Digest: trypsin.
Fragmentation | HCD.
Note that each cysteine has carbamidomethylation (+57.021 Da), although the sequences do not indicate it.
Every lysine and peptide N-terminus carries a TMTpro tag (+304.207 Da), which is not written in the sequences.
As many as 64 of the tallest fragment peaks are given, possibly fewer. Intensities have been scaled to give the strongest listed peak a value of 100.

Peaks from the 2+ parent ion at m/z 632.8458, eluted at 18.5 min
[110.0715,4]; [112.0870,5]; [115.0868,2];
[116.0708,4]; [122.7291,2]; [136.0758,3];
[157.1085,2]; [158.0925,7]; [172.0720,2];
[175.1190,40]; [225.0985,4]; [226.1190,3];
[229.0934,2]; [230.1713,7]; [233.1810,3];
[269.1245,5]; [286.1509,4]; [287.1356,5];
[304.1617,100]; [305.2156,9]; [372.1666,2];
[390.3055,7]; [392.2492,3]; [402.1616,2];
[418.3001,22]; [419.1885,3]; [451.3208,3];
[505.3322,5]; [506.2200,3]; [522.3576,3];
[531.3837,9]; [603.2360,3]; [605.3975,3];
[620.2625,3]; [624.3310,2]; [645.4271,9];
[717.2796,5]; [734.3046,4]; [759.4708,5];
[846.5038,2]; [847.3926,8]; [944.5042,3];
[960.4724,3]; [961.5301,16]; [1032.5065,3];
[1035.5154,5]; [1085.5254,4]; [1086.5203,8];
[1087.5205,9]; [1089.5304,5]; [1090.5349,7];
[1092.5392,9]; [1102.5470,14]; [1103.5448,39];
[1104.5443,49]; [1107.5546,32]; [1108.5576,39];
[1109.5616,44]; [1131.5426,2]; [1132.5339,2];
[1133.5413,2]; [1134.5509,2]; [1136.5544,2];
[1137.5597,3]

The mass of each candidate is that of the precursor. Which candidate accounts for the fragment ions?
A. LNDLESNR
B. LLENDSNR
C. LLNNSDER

C
Matched b and y fragment ions: 3 for A, 5 for B and 13 for C.

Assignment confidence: 0.99
Fragment assignments: {"y1": 175.1190, "y2": 304.1617, "y3": 419.1885, "y4": 506.2200, "y5": 620.2625, "y6": 734.3046, "y7": 847.3926, "b1": 418.3001, "b2": 531.3837, "b3": 645.4271, "b4": 759.4708, "b5": 846.5038, "b6": 961.5301, "y1-H2O": 157.1085, "y1-NH3": 158.0925, "y2-H2O": 286.1509, "y2-NH3": 287.1356, "y3-NH3": 402.1616, "y5-NH3": 603.2360, "y6-NH3": 717.2796, "b6-NH3": 944.5042, "a1": 390.3055, "precursor-NH3^2": 624.3310, "internal NN": 229.0934, "Imm-R-NH3": 112.0870, "tag ion": 305.2156}